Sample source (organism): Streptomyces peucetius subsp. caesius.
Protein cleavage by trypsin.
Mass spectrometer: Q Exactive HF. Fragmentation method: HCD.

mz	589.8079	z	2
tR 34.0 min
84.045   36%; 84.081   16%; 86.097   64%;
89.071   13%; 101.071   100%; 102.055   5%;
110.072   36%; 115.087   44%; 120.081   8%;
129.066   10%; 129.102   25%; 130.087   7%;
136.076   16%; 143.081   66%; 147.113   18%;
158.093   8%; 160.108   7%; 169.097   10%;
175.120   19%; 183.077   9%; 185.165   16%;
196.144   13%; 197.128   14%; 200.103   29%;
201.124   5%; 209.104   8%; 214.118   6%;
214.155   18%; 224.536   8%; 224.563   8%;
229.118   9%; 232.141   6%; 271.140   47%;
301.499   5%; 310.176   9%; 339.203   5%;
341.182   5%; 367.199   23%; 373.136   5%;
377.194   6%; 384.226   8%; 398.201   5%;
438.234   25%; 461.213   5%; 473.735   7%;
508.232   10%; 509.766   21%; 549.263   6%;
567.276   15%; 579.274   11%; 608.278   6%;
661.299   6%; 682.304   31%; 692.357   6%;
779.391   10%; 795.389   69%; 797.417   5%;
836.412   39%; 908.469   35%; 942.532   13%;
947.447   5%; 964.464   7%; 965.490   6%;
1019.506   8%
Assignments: y1 +K (147.113) | y2 +Y (310.176) | y3 +G (367.199) | y4 +A (438.234) | y5 +E (567.276) | y6 +D (682.304) | y7 +L (795.389) | y7^2+ (398.201) | y8 +I (908.469) | b2 +AA (143.081) | b3 +Q (271.140) | b4 +I (384.226) | y1-H2O (129.102) | y1-NH3 (130.087) | y5-H2O (549.263) | y9-NH3 (1019.506) | y9-H2O^2+ (509.766) | a2 (115.087) | AG internal (129.066) | AQ internal (200.103) | LD-CO internal (201.124) | LD internal (229.118) | DEAG internal (373.136) | immonium E-H2O (84.045) | immonium K-NH3 (84.081) | immonium L/I (86.097) | immonium Q (101.071) | immonium E (102.055) | immonium Y (136.076)
Candidate peptides:
1) AAQILDEAGYK, 99%
Formula: C52H83N13O18; Backbone bonds with an ion: 9 of 10; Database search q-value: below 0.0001; Observed mass: 1177.601 Da